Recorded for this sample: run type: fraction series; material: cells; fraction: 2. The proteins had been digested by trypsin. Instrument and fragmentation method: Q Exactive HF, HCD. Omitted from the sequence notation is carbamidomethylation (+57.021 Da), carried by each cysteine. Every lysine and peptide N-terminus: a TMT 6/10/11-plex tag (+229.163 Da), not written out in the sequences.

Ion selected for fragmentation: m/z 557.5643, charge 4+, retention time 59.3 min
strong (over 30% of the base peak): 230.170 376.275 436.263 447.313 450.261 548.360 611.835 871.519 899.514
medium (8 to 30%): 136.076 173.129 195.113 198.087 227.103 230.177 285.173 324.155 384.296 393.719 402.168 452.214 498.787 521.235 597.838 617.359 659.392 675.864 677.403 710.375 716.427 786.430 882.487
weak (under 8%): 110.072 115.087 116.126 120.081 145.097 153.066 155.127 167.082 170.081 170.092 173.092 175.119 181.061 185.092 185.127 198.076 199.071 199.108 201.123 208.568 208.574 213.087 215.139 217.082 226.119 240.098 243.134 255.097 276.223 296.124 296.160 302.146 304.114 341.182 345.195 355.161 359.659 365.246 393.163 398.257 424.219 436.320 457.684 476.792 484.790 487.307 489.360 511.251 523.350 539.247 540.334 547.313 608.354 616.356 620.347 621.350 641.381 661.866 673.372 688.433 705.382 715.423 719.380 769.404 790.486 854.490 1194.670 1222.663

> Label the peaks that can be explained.
- y1 +K, 376.28
- y2 +A, 447.31
- y3 +T, 548.36
- y4 +E, 677.40
- y5 +L, 790.49
- b1 +D, 345.20
- b5, 786.43
- b5^2, 393.72
- b6 +I, 899.51
- b6^2, 450.26
- b7^2 +P, 498.79
- b8^2 +P, 547.31
- b9 +E, 1222.66
- b9^2, 611.84
- b10^2 +Q, 675.86
- b11^2 +S, 719.38
- y4-H2O, 659.39
- b5-NH3, 769.40
- b6-NH3, 882.49
- b11-H2O^2, 710.38
- a6, 871.52
- a9, 1194.67
- internal TA-CO, 145.10
- internal TA, 173.09
- internal SL-CO, 173.13
- internal PP, 195.11
- internal PE-CO, 199.11
- internal SL, 201.12
- internal LE-CO, 215.14
- internal PE, 227.10
- internal LE, 243.13
- internal PPE, 324.16
- internal PEQ, 355.16
- internal PPEQ, 452.21
- internal PPEQS, 539.25
- intact tag, 230.17

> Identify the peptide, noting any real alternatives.
  DREVGIPPEQSLETAK (prob. 0.99)

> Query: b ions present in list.
b1, b5, b6, b7, b8, b9, b10 and b11.

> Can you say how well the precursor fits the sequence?
The computed m/z is 557.5638; the error is therefore +0.9 ppm.

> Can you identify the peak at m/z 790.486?
The identity of the m/z 790.486 peak is y5: the last 5 residues (LETAK), charge 1+.

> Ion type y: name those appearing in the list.
y1, y2, y3, y4 and y5.